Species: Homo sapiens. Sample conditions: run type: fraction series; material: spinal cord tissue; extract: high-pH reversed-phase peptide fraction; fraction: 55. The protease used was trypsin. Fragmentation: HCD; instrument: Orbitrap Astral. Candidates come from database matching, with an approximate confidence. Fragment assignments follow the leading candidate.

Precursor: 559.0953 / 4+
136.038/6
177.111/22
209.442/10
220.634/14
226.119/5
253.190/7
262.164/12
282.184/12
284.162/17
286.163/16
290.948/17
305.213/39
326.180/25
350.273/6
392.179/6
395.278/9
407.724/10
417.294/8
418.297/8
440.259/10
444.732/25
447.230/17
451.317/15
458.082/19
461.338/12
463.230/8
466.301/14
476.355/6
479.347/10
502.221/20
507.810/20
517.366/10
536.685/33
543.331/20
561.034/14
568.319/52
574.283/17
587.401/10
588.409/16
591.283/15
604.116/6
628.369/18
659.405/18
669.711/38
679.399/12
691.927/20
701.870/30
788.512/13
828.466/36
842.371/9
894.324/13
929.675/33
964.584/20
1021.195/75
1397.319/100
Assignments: 440.259 = y4, 220.634 = y4 2+, 568.319 = y6, 964.584 = y10, 418.297 = b1, 517.366 = b2, 588.409 = b3, 788.512 = b5, 326.180 = y3-NH3, 305.213 = tag ion
Interpretation: (tmtpro)-LVALSEPALALLGLGAPPAR
Confidence: 0.90
PTMs: a TMTpro tag on the N-terminus | Molecular formula: C97[13C]7H178N24[15N]2O27 | Share of listed intensity explained: 20% | Precursor neutral mass: 2232.352 Da | Order taken from the database: L4-S5, E6-A10, L11-L14, G15-A16, P17-R20